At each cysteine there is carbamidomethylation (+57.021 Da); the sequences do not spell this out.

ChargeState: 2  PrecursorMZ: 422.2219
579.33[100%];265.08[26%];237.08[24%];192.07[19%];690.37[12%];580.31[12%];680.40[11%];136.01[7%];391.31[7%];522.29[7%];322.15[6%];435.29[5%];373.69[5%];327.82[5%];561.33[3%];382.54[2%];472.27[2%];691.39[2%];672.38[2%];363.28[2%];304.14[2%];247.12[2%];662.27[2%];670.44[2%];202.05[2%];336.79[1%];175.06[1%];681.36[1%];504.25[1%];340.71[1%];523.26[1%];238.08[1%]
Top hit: YTGSIFR, very high
Theoretical neutral mass: 842.4287 Da | Error: +0.7 ppm | Bonds covered: 3 of 6 | Organism: Mesomycoplasma hyopneumoniae | Precursor neutral mass: 842.429 Da
Ions assigned:
579.33[100%] = y5;265.08[26%] = b2;237.08[24%] = a2;192.07[19%] = none;690.37[12%] = none;580.31[12%] = y5 M+1;680.40[11%] = y6;136.01[7%] = none;391.31[7%] = b4-H2O;522.29[7%] = none;322.15[6%] = none;435.29[5%] = y3;373.69[5%] = none;327.82[5%] = none;561.33[3%] = y5-H2O;382.54[2%] = none;472.27[2%] = none;691.39[2%] = none;672.38[2%] = none;363.28[2%] = none;304.14[2%] = none;247.12[2%] = b2-H2O;662.27[2%] = none;670.44[2%] = none;202.05[2%] = none;336.79[1%] = none;175.06[1%] = none;681.36[1%] = y6 M+1;504.25[1%] = none;340.71[1%] = none;523.26[1%] = none;238.08[1%] = none

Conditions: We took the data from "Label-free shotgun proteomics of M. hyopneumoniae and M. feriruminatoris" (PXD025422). Species listed for the study: Mesomycoplasma hyopneumoniae 232 and Mycoplasma feriruminatoris. The sample: strain: 232; material: cells; medium: Hayflick medium without glucose with 0.5% sodium pyruvate; time: 48 h growth. The digest was prepared with trypsin. Tandem mass spectra were obtained on LTQ Orbitrap Velos by means of CID fragmentation. Fragments were measured at unit resolution, so match them within 0.5 m/z.